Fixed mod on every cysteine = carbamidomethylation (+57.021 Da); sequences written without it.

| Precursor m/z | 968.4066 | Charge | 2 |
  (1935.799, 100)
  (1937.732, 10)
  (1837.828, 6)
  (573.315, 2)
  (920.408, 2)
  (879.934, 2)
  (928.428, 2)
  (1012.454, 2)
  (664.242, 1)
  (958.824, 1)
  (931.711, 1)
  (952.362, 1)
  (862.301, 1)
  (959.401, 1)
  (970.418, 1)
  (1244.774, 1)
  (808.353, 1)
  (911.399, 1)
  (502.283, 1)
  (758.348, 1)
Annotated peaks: [(502.283, "y4"), (573.315, "y5"), (1012.454, "y8"), (959.401, "prec-H2O++"), (1935.799, "prec")]
Best match: RLDDQES(+79.97)PVY(+79.97)AAQQR
Conf.: 0.60

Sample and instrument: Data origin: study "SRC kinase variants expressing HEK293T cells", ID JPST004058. In terms of species, the sample is from Homo sapiens. Experimental condition: strain: HEK293T; material: cell lysate; extract: TiO2 phosphopeptide enrichment. Peptides were produced with trypsin as the protease.